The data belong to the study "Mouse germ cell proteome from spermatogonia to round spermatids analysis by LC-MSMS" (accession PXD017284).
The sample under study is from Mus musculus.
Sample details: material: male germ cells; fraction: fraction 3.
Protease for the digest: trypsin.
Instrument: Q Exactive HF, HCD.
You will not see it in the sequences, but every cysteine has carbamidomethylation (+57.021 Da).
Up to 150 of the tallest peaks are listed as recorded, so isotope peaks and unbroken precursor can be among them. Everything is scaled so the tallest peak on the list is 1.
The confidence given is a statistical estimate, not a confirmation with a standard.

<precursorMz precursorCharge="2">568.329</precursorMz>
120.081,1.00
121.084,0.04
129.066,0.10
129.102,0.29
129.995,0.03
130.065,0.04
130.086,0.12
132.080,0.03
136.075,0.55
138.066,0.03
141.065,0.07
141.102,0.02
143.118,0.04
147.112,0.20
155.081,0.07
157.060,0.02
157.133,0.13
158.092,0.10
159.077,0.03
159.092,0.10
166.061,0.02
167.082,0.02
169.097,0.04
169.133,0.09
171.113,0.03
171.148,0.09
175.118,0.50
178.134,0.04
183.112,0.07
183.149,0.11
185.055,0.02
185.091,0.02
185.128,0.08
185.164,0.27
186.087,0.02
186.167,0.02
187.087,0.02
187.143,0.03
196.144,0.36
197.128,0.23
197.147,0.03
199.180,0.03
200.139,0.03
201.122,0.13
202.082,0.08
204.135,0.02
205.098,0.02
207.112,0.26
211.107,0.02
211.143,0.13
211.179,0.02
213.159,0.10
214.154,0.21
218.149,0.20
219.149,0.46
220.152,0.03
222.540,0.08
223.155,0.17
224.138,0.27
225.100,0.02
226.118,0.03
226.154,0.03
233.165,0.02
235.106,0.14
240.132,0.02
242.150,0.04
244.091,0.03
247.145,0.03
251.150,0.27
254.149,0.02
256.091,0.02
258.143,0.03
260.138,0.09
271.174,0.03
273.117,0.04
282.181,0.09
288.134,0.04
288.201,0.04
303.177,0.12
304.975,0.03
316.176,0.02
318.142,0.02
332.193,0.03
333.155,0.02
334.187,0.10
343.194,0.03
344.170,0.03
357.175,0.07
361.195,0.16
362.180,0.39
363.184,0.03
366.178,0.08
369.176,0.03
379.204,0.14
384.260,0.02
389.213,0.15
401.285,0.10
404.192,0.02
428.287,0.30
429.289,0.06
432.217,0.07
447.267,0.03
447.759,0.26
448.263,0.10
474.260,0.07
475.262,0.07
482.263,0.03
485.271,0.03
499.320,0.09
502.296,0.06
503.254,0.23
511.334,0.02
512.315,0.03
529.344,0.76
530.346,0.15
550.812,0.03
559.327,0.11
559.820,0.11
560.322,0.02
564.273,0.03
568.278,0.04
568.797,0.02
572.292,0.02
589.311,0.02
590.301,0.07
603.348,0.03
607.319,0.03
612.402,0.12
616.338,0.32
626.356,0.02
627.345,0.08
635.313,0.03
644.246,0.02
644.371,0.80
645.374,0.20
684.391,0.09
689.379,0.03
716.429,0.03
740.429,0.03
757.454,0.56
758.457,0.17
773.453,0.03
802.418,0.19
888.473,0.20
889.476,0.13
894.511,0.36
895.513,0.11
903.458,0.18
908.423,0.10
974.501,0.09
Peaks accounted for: 644.371 is y5, 529.344 is y4, 757.454 is y6, 175.118 is y1, 362.180 is b3-NH3, 894.511 is y7, 224.138 is b2-H2O, 447.759 is y7++, 214.154 is a2, 645.374 is y5 iso1, 758.457 is y6 iso1, 361.195 is b3-H2O, 530.346 is y4 iso1, 379.204 is b3, 559.327 is prec-H2O++, 559.820 is prec-NH3++, 895.513 is y7 iso1, 448.263 is y7++ iso1, 158.092 is y1-NH3, 401.285 is y3, 627.345 is y5-NH3, 366.178 is internal-HLN(deam), 357.175 is internal-LN(deam)Q, 288.201 is y2, 242.150 is b2, 271.174 is y2-NH3, 363.184 is b3-NH3 iso1, 740.429 is y6-NH3, 607.319 is b5, 512.315 is y4-NH3, 560.322 is prec-NH3++ iso1, 511.334 is y4-H2O, 384.260 is y3-NH3, 589.311 is b5-H2O
Peptide call: QLHLN(deam)QLIR
Estimated probability: 99%
Elemental formula: C50H86N16O14 | Calculated mass: 1134.6509 Da | Intensity explained: 36% | Bond coverage: 7 of 8 | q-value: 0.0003 | Protein: DNA replication licensing factor MCM2 (Mcm2, P97310) | Protein positions: 299-307 | Precursor neutral mass: 1134.643 Da | Order not shown by the fragments: Q1-L2